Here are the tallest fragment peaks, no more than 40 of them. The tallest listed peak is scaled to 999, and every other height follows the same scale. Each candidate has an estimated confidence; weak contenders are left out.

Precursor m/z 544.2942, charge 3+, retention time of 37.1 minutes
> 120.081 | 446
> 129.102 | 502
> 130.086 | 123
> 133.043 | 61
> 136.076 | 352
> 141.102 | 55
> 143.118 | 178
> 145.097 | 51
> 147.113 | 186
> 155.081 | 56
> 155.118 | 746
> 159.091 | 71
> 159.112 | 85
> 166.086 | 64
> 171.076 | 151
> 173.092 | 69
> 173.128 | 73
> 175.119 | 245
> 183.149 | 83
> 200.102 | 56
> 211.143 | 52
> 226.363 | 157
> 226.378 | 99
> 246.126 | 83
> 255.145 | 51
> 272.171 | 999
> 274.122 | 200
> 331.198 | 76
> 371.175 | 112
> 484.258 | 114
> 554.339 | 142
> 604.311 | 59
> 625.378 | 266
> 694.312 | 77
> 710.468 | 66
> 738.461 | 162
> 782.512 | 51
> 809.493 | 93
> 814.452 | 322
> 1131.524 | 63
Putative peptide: [Carbamidomethyl]-RVQIALAQYSGDPR
Certainty: 0.60
Observed mass: 1629.861 Da
Marked peaks: {"Y immonium": 136.08, "y1": 175.12, "y2-NH3": 255.15, "y2": 272.17, "b4": 554.34, "b5": 625.38, "y6": 694.31, "a6": 710.47, "b6": 738.46, "b7": 809.49}

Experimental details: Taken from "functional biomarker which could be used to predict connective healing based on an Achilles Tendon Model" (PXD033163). The sample was obtained from Homo sapiens. The sample: material: Achilles tendon biopsy; clinical group: acute Achilles tendon rupture; method: C18 nanoLC, Q Exactive HF, data-dependent HCD. Proteins were proteolysed with trypsin. How were the ions fragmented? By HCD.